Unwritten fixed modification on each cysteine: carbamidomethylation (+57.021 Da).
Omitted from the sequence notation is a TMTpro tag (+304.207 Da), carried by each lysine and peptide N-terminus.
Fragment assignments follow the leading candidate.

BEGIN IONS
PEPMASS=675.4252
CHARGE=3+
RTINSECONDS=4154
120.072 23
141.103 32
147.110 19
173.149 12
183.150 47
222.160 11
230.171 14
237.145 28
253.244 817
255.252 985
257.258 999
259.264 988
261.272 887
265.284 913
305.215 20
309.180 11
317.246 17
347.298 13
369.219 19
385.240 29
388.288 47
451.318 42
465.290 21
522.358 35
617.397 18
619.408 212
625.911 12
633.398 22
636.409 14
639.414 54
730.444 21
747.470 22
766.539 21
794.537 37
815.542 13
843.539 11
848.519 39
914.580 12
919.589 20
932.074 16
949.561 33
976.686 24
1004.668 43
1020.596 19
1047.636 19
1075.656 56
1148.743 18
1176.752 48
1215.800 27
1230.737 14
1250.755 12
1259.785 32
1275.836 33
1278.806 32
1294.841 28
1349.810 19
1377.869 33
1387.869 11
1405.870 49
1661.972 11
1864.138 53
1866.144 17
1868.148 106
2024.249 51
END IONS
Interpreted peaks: tag ion (305.22); y1 (451.32); y2 (522.36); y3 (619.41); b7^2 (639.41); y4-17 (730.44); y4 (747.47); a2 (766.54); b2 (794.54); y5 (848.52); y6 (949.56); b4 (1004.67); y7 (1020.60); b6 (1176.75); y9 (1230.74); b7-18 (1259.79); a8 (1377.87); b8-18 (1387.87); b8 (1405.87)
Candidate: GKPLATTQPAK, probable
PTMs: only the fixed ones; Chemical formula: C73[13C]21H161N17[15N]6O24; Theoretical neutral mass: 2023.2611 Da; Explained intensity: 11%; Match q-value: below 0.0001; Stretches of unproven order: G1-K2, P3-L4

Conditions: The sample was taken from Cricetulus griseus. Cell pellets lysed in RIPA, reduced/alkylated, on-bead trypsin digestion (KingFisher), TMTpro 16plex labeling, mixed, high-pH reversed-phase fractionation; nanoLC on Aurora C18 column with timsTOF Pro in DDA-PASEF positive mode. The sample: run type: fraction series; strain: CHO-K1 GS; material: cells; extract: tryptic peptides, high pH reversed-phase fraction; fraction: fraction 4. Proteins were digested with trypsin. The data come from timsTOF Pro.